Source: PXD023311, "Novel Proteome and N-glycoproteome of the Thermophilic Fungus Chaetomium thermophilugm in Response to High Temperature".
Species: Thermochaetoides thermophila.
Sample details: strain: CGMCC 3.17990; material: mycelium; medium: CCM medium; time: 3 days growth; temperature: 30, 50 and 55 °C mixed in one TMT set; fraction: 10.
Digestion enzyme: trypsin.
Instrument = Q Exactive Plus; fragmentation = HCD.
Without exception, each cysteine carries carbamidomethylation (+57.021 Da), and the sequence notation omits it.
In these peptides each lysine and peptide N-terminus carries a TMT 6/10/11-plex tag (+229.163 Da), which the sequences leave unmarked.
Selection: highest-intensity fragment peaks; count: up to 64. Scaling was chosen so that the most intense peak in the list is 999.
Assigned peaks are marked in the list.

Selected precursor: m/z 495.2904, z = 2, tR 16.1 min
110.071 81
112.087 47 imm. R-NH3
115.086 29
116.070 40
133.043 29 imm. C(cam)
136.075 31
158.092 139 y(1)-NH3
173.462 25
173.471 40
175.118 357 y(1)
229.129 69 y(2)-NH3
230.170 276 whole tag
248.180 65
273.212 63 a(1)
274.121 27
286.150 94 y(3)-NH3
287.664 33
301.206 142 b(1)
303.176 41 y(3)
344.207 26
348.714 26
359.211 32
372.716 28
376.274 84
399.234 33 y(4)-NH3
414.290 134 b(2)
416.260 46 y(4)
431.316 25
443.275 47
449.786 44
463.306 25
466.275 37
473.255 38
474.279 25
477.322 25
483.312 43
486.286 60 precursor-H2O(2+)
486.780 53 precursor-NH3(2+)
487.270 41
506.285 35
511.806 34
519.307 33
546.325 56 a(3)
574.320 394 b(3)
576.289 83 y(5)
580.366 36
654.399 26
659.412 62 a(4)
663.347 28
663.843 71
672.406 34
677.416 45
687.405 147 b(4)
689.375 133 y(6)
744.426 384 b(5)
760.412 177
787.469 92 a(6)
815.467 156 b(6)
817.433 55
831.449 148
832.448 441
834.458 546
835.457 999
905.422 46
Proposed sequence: ALCLGAR
Probability correct: 0.99
Other possibilities: none close
Modifications: only the fixed ones | Elemental formula: C39[13C]4H77N12[15N]O11S | Theoretical neutral mass: 988.5691 Da | Precursor error: -2.9 ppm | Intensity explained: 46% | Cleavages seen: 6 of 6 | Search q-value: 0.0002 | Neutral mass: 988.566 Da | Order not shown by the fragments: none